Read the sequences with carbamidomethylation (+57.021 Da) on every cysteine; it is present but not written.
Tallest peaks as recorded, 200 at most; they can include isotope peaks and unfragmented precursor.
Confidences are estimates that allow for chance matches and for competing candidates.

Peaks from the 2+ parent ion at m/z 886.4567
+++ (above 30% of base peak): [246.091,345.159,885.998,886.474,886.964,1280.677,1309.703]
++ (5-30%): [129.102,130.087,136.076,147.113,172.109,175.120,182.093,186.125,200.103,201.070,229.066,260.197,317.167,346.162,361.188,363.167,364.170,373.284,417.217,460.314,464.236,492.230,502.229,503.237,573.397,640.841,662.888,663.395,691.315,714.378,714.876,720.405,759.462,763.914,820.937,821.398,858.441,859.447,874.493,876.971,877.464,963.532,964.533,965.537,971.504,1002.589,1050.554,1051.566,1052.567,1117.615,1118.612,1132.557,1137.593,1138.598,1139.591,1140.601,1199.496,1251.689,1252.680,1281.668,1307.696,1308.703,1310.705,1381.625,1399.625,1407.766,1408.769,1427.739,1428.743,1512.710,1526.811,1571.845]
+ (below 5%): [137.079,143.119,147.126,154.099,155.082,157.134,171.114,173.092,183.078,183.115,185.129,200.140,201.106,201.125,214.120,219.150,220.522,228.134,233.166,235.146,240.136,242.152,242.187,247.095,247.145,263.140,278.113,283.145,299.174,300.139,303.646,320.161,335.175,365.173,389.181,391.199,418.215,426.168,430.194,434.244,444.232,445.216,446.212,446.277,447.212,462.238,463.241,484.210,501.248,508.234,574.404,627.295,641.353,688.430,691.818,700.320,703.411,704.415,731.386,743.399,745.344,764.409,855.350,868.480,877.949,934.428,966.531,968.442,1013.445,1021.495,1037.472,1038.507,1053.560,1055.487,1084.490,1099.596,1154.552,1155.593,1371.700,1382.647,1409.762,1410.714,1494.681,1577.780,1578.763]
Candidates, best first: {"MNVFYDKDADLSLIK": 0.99}
Chemical formula: C80H126N18O25S | Calculated monoisotopic mass: 1770.8862 Da | Precursor error: +7.1 ppm | Intensity explained: 42% | Bonds covered: 14 of 14
What each peak is:
y1-H2O: 129.102
y1-NH3: 130.087
immonium Y: 136.076
immonium Y isotope: 137.079
y1: 147.113
internal LS-H2O: 183.115
internal NV-CO: 186.125
internal LS: 201.125
internal NV: 214.120
internal VF-CO: 219.150
b2-NH3: 229.066
y2-H2O: 242.187
b2: 246.091
b2 isotope: 247.095
internal VF: 247.145
y2: 260.197
a3: 317.167
b3: 345.159
b3 isotope: 346.162
internal NVF: 361.188
y3: 373.284
internal FYD: 426.168
internal DKDA: 430.194
y4: 460.314
a4: 464.236
b4: 492.230
y5: 573.397
y5 isotope: 574.404
y11++: 640.841
y6: 688.430
b12-H2O++: 691.315
b12-H2O++ isotope: 691.818
b12++: 700.320
y12++: 714.378
y12++ isotope: 714.876
y7: 759.462
y13++: 763.914
y13++ isotope: 764.409
y14++: 820.937
y8: 874.493
precursor-NH3++: 877.949
y9: 1002.589
b8: 1013.445
b9: 1084.490
y10-H2O: 1099.596
y10: 1117.615
y10 isotope: 1118.612
b10: 1199.496
y11: 1280.677
b12-H2O: 1381.625
b12: 1399.625
y12-NH3: 1410.714
y12: 1427.739
y12 isotope: 1428.743
b13-H2O: 1494.681
b13: 1512.710
y13: 1526.811

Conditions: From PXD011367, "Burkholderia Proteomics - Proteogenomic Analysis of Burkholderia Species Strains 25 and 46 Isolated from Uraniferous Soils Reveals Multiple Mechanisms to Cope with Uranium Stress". Organism(s): Burkholderia sp. H5.7(2011). Sample conditions: strain: SRS-46; genome: SAMN08567954; material: cells; treatment: untreated (no uranium); dose: 0 µM uranium; time: 1 day; medium: 4 M medium with 0.04% yeast extract. Proteolysis was carried out with trypsin. Which instrument? Q Exactive.